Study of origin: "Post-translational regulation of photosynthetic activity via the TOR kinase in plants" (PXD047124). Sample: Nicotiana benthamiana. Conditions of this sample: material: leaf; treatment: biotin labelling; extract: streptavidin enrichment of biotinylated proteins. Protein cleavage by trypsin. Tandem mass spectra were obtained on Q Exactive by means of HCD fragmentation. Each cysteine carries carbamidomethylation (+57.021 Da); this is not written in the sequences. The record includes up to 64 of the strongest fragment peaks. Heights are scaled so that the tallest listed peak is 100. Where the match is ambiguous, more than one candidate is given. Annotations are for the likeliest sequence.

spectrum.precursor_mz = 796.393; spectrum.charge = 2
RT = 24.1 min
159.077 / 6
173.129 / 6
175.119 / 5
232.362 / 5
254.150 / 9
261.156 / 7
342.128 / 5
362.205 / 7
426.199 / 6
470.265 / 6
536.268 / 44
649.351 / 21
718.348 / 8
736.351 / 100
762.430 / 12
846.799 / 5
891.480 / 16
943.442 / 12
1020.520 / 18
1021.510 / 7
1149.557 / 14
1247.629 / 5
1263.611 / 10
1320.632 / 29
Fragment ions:
y2 +NK 261.156
y3 +T 362.205
y5 +SS 536.268
y6 +I 649.351
y7 +L 762.430
y8 +E 891.480
y9 +E 1020.520
y10 +E 1149.557
y11 +N 1263.611
y12 +G 1320.632
b2 +AS 159.077
b9 943.442
b3-H2O 254.150
b5-NH3 426.199
Candidates:
1. ASLGNEEELISSTNK (99%)
Modifications: none | Calculated monoisotopic mass: 1590.7737 Da | Share of listed intensity explained: 58% | Bonds covered: 11 of 14 | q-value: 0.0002 | Neutral mass: 1590.771 Da | Order taken from the database: A1-S2, N14-K15